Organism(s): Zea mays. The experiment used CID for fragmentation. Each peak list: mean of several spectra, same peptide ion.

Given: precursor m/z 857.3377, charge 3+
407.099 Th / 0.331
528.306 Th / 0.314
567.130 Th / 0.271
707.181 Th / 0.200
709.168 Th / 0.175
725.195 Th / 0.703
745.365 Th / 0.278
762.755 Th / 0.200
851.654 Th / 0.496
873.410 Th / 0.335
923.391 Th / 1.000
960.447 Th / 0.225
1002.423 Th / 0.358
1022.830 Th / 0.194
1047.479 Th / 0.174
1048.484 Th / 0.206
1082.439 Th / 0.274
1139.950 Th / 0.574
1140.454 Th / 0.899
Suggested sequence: C(+57.02)MDC(+57.02)GTPFC(+57.02)HQESSGAGC(+57.02)PLGNK
Match confidence: high
Modifications: carbamidomethylation on C1, carbamidomethylation on C4, carbamidomethylation on C9 and carbamidomethylation on C18
Chemical formula: C101H156N32O37S5
Theoretical neutral mass: 2568.9913 Da
Bond coverage: 8 of 22
Residues the ladder does not order: C1-M2, G5-T6, P7-E12, G15-C18, P19-K23
What each peak is:
mz,ion
528.306,y5+
873.410,y9+
960.447,y10+
1047.479,y11+
923.391,y17++
1002.423,y19++
1082.439,y20++
1139.950,y21++
407.099,b3+
567.130,b4+
725.195,b6+
707.181,b6-H2O+
851.654,p-NH3+++
1048.484,y11+ isotope
1140.454,y21++ isotope